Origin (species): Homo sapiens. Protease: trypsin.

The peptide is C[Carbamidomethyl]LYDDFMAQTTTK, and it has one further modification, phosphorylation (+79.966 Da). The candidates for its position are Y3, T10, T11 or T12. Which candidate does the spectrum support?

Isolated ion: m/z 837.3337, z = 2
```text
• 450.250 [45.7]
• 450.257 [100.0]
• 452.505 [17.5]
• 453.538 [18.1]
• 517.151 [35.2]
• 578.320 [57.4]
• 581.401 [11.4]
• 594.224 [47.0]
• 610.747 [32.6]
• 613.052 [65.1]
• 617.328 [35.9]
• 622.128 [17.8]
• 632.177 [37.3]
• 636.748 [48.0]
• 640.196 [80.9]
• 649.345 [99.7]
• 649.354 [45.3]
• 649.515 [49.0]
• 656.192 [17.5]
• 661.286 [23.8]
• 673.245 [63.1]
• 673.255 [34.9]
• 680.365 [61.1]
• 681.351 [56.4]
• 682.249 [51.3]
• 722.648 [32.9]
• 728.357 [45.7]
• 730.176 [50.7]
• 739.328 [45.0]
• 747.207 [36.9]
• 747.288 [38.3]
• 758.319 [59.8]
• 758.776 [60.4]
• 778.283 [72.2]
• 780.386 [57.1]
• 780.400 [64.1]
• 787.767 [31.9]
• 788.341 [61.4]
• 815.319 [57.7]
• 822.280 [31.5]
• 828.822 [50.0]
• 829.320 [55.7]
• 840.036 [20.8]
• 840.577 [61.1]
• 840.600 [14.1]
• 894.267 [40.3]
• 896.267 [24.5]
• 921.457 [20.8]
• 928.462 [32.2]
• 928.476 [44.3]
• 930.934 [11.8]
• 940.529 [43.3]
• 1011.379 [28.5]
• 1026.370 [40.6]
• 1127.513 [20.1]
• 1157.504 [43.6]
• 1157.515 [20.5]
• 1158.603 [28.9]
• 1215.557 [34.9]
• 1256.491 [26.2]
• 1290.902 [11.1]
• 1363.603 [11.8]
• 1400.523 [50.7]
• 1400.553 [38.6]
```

Modification site Y3, peptide C[Carbamidomethyl]LY[Phospho]DDFMAQTTTK. A modification at Y3 accounts for y4 at 450.257, y5 at 578.320 and y7 at 780.386, whereas one at T10 does not. Modification at Y3 explains y4 at 450.257, y5 at 578.320 and y7 at 780.386; modification at T11 does not. The ion evidence from y4 at 450.257, y5 at 578.320 and y7 at 780.386 matches a modified Y3 and not a modification on T12.

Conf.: 99%
Fragment assignments:
| m/z | ion |
|---|---|
| 450.26 | y4 |
| 788.34 | precursor-H3PO4(2+) |
| 578.32 | y5 |
| 780.39 | y7 |
| 829.32 | precursor-NH3(2+) iso1 |
| 828.82 | precursor-NH3(2+) |
| 649.35 | y6 |
| 894.27 | b6 |
| 1400.55 | y11 |
| 632.18 | b4 |
| 747.21 | b5 |
| 517.15 | b3 |
| 1157.52 | y10 |